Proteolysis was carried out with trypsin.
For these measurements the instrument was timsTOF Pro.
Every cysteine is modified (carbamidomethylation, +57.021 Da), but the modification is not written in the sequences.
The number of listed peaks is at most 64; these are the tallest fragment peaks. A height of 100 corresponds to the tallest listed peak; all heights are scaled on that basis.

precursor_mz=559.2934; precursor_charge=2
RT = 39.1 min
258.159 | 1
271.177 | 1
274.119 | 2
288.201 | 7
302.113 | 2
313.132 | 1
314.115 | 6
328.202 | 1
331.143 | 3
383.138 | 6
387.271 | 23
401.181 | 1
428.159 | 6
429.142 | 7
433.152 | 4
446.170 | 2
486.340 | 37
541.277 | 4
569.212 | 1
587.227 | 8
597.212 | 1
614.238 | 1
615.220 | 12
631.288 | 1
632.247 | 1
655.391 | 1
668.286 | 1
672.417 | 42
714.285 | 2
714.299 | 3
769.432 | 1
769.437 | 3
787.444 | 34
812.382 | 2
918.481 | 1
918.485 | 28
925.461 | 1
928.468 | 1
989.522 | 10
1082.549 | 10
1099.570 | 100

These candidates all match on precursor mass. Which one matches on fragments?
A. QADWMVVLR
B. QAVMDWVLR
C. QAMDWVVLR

Final answer: C, QAMDWVVLR. The b and y ions that match come to 6 for A, 4 for B and 10 for C.

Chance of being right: 0.99
What each peak is:
271.177 → y2-17
274.119 → DW-28 internal
288.201 → y2
302.113 → DW internal
313.132 → b3-18
314.115 → b3-17
328.202 → y5-17^2+
331.143 → b3
387.271 → y3
401.181 → DWV internal
428.159 → b4-18
429.142 → b4-17
433.152 → MDW internal
446.170 → b4
486.340 → y4
614.238 → b5-18
615.220 → b5-17
632.247 → b5
655.391 → y5-17
672.417 → y5
714.285 → b6-17
769.437 → y6-18
787.444 → y6
812.382 → b7-18
918.485 → y7
925.461 → b8-18
989.522 → y8